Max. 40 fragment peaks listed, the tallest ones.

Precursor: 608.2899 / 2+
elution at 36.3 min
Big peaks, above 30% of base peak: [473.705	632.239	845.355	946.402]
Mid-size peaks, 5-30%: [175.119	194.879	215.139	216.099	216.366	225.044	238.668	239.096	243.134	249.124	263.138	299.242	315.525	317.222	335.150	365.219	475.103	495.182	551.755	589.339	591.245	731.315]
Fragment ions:
632.24 y4
473.71 y7(2+)
946.40 y7
845.36 y6
495.18 y3
175.12 y1
731.32 y5
551.76 y9(2+)
216.10 int TN
335.15 y2
Top candidate: LGVTNVHC[Carbamidomethyl]C[Carbamidomethyl]R (prob. 99%)
Modified residues: carbamidomethylation on C8 and carbamidomethylation on C9; Chemical formula: C48H82N18O15S2; Monoisotopic mass: 1214.5648 Da; Mass error: +0.3 ppm; Explained intensity: 58%; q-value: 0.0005; Protein's organism: Aquifex aeolicus; Observed mass: 1214.565 Da; Termini: one end was not made by the enzyme; Order not shown by the fragments: G2-V3

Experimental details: The sample was obtained from Aquifex aeolicus. Digestion: trypsin. MS instrument: Q Exactive | fragmentation: HCD.